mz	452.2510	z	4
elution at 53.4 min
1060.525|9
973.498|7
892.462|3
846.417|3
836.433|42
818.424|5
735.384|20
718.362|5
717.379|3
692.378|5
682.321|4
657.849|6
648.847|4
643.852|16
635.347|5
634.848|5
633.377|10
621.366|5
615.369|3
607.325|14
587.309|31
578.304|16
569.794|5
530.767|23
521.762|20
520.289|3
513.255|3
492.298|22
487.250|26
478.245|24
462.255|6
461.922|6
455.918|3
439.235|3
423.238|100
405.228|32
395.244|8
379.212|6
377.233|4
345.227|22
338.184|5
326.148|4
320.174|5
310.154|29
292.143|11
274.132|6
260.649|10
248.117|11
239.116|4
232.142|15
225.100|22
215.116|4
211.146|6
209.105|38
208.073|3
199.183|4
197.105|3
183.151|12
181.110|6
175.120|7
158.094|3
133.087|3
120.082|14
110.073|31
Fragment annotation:
y1 +R	175.120
y2 +G	232.142
y3 +L	345.227
y4 +F	492.298
y5 +D	607.325
y6 +Q	735.384
y7 +T	836.433
y8 +H	973.498
y8++	487.250
y9 +S	1060.525
y9++	530.767
y10++ +L	587.309
y11++ +L	643.852
y12++ +P	692.378
y12+++	461.922
b2 +HA	209.105
b3 +T	310.154
b4 +L	423.238
b5 +P	520.289
b5++	260.649
b6 +L	633.377
b12++	657.849
y1-NH3	158.094
y2-NH3	215.116
y6-H2O	717.379
y6-NH3	718.362
y7-H2O	818.424
y8-H2O++	478.245
y9-H2O++	521.762
y10-H2O++	578.304
y11-H2O++	634.848
b3-H2O	292.143
b4-H2O	405.228
b6-H2O	615.369
b12-H2O++	648.847
a2	181.110
a4	395.244
int LP-CO	183.151
int SH-CO	197.105
int LP	211.146
int SH	225.100
int HT	239.116
int LSH-H2O	320.174
int SHT	326.148
int LSH	338.184
int LSHT	439.235
immonium H	110.073
immonium F	120.082
y12+++ 13C	462.255
y11-H2O++ 13C	635.347
Candidate: HATLPLLSHTQDFLGR
Chance of being right: 99%
Elemental formula: C81H128N24O23; Intensity explained: 92%; Taxon: Homo sapiens; Observed mass: 1804.975 Da

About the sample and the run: Sample: Homo sapiens. Ion dissociation was performed by HCD.